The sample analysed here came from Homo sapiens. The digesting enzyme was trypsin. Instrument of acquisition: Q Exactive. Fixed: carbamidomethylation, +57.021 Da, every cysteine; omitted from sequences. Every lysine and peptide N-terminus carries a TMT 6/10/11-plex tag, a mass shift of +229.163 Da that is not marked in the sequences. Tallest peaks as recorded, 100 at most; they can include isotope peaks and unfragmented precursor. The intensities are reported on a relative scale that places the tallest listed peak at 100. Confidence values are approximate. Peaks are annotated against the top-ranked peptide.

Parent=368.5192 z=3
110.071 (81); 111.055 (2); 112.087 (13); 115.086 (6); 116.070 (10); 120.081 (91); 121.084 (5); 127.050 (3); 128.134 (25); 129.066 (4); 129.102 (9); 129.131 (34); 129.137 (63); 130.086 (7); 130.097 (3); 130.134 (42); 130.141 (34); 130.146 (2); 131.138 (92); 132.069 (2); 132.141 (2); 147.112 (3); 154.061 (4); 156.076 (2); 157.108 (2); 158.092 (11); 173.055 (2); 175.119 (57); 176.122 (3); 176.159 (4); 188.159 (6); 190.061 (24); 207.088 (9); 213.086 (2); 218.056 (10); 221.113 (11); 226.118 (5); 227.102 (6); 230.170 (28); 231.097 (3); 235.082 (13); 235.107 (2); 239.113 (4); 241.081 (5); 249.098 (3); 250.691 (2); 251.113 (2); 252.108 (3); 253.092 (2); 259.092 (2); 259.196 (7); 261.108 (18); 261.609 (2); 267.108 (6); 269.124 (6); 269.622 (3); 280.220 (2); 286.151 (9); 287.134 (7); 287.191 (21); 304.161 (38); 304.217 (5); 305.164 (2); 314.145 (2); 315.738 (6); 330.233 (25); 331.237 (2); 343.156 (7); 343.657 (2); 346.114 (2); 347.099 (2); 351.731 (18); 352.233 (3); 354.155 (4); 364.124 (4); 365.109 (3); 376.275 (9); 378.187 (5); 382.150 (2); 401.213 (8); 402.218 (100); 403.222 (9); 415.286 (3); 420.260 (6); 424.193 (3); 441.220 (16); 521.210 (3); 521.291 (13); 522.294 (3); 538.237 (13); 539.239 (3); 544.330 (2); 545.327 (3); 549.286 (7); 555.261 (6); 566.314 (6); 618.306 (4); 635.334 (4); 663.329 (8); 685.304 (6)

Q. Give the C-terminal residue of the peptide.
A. Arginine, R.

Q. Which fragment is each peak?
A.
- b(2), 402.218
- tag reporter, 131.138
- imm(F), 120.081
- imm(H), 110.071
- tag reporter, 129.137
- y(1), 175.119
- tag reporter, 130.134
- y(2), 304.161
- tag reporter, 129.131
- tag reporter, 130.141
- intact tag, 230.170
- tag reporter, 128.134
- b(1), 287.191
- y(3), 441.220
- y(4)-NH3, 538.237
- imm(R-NH3), 112.087
- a(3), 521.291
- y(3)(2+), 221.113
- y(1)-NH3, 158.092
- y(2)-H2O, 286.151
- b(2)+i, 403.222
- b(4), 663.329
- y(2)-NH3, 287.134
- a(1), 259.196
- b(3), 549.286
- y(5)-NH3(2+), 343.156
- y(4), 555.261
- y(5)-NH3, 685.304
- int. HE, 267.108
- imm(F)+i, 121.084
- a(4), 635.334
- int. HE-CO, 239.113
- y(4)-NH3(2+), 269.622
- int. HE-H2O, 249.098
- a(3)+i, 522.294
- int. NH, 252.108
- y(3)-NH3, 424.193
- y(4)-NH3+i, 539.239
- y(1)+i, 176.122
- y(1)-H2O, 157.108
- y(2)+i, 305.164
- tag reporter, 130.146
- tag reporter+i, 132.141
- y(5)-NH3(2+)+i, 343.657

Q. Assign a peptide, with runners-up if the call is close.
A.
#1 GDFNHER (99%)

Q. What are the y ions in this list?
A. y1, y2, y3 and y4.

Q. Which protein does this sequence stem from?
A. Sodium/potassium-transporting ATPase subunit beta-1 (ATP1B1, P05026), residues 137 to 143.

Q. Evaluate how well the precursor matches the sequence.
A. The calculated m/z comes out at 368.5192, for an error of -0.1 ppm.